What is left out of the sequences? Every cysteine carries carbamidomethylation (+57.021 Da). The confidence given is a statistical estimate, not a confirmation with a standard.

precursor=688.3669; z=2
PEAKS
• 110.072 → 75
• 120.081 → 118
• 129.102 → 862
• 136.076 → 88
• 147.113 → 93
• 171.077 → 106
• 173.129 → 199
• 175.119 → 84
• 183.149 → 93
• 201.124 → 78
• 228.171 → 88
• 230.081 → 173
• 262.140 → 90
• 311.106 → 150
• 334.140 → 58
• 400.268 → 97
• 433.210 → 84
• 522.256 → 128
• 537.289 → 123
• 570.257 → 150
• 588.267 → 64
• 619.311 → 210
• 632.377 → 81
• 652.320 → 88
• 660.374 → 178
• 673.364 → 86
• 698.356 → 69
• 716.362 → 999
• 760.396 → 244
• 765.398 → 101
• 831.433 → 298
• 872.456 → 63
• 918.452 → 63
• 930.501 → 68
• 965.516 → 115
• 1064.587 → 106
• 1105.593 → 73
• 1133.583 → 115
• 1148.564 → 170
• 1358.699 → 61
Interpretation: KVFEGVPPPYDK (near certain, 99%)
Modified residues: none
Monoisotopic mass: 1374.7184 Da
Bonds covered: 7 of 11
Protein: 60S ribosomal protein L16 (BJF96_g6488, A0A2J8ENU3)
Position in protein: 105-116
Peptide ends: one end was not made by the enzyme
Peak identities:
ion	m/z
y1 +K	147.113
y2 +D	262.140
y4 +PY	522.256
y5 +P	619.311
y6 +P	716.362
y8 +GV	872.456
y10 +FE	1148.564
b2 +KV	228.171
b6	660.374
y1-H2O	129.102
y6-H2O	698.356
a6	632.377
FEG internal	334.140
VFEG internal	433.210
PPPYD internal	570.257
imm(F)	120.081
imm(Y)	136.076

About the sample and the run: The sample originates from Verticillium dahliae JR2. Sample details: strain: JR2; material: mycelium; medium: simulated xylem medium; time: 2 days; extract: GFP pull-down eluate. The protease used was trypsin. Acquisition instrument: Q Exactive HF. Multiply charged fragments may be listed at their singly charged m/z, since the data were charge-deconvoluted.